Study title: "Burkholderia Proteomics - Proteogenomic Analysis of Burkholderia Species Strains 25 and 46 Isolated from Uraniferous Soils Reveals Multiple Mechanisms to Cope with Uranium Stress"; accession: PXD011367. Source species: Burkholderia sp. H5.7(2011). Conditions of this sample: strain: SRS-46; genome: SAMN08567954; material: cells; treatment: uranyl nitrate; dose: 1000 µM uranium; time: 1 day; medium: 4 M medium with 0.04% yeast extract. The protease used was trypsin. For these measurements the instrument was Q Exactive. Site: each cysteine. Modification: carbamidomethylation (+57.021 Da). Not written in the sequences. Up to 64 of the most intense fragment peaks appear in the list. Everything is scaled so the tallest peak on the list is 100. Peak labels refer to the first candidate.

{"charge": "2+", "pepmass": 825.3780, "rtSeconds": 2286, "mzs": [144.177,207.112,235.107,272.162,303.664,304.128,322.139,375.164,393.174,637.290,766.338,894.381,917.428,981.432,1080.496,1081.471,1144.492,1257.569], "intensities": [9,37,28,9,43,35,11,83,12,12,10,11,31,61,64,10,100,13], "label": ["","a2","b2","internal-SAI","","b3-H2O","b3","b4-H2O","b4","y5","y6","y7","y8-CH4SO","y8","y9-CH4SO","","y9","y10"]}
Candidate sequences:
- SFSAIYSQEDLM[+15.9949]SR - confident, 99%
PTMs: oxidation on M12; Formula: C70H108N18O26S; Calculated mass: 1648.7403 Da; Precursor mass error: +0.7 ppm; Intensity explained: 89%; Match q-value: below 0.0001; Measured neutral mass: 1648.741 Da; Stretches of unproven order: S1-F2, D10-R14